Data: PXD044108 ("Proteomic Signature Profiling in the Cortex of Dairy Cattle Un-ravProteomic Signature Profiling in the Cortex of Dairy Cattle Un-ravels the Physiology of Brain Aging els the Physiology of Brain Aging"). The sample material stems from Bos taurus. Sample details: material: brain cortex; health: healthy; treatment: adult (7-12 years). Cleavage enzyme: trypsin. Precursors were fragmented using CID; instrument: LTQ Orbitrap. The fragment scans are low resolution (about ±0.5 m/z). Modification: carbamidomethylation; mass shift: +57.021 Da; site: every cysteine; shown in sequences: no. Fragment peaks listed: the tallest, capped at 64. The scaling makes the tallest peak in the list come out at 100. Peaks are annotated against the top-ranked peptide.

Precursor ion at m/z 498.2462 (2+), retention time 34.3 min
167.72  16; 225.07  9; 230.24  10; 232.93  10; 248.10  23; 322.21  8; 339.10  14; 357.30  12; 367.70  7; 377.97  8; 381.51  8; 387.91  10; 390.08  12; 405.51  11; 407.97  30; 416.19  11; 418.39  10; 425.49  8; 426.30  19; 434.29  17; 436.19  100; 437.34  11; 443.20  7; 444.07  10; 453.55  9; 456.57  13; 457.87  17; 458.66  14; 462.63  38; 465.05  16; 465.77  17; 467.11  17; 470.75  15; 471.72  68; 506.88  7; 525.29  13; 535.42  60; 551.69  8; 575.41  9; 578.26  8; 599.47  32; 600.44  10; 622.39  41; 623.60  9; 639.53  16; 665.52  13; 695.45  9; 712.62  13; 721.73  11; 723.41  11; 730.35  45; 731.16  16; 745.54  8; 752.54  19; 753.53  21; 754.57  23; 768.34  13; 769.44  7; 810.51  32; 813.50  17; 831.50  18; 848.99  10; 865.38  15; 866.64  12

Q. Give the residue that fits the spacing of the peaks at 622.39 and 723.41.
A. Measured gap 101.02 versus residue mass 101.05: a match to threonine (T).

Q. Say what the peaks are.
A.
  248.10 y(2)+ +TK
  436.19 y(4)+ +GM
  535.42 y(5)+ +V
  622.39 y(6)+ +S
  723.41 y(7)+ +T
  810.51 y(8)+ +S
  434.29 y(9)++ +G
  230.24 y(2)-H2O+
  357.30 b(4)-NH3+
  443.20 b(5)-H2O+
  599.47 b(7)-H2O+
  730.35 b(8)-H2O+
  831.50 b(9)-H2O+
  437.34 y(4)+ M+1
  600.44 b(7)-H2O+ M+1
  731.16 b(8)-H2O+ M+1

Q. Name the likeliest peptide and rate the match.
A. QGSTSVGMTK
Match probability: 99%

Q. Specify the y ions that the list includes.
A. y2, y4, y5, y6, y7, y8 and y9.

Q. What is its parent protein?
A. G protein regulated inducer of neurite outgrowth 1 (GPRIN1, F1N748), residues 358 to 367.

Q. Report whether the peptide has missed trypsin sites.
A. Missed cleavages: none.